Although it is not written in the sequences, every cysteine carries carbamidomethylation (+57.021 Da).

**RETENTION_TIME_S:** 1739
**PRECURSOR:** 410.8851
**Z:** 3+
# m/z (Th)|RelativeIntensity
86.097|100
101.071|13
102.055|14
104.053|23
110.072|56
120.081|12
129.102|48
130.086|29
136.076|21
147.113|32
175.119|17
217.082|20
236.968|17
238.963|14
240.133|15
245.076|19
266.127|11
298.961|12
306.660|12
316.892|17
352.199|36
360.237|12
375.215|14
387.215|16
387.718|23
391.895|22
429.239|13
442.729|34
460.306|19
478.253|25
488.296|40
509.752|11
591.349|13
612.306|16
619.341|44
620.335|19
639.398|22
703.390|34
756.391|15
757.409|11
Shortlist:
  RFALMHQAEK | 99%
Modified residues: none
Molecular formula: C54H87N17O14S
Mass error: -0.4 ppm
Explained intensity: 59%
Organism: Bacillus atrophaeus
Order not fixed by the main ion series: R1-A3
Peak annotations: 147.113 = y1 +K; 612.306 = y5; 306.660 = y5 2+; 375.215 = b3 +RFA; 488.296 = b4 +L; 619.341 = b5 +M; 756.391 = b6 +H; 442.729 = b7 2+ +Q; 478.253 = b8 2+ +A; 129.102 = y1-H2O; 130.086 = y1-NH3; 460.306 = a4; 266.127 = int HQ; 86.097 = immonium L/I; 101.071 = immonium Q; 102.055 = immonium E; 104.053 = immonium M; 110.072 = immonium H; 120.081 = immonium F

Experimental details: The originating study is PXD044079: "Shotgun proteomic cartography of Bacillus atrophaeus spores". Biological source: Bacillus atrophaeus ATCC 9372. Conditions of this sample: strain: ATCC 9372; material: spores; extract: SDS-PAGE single band, trypsin digest. Peptides were generated by digestion with trypsin. Acquired on Q Exactive HF.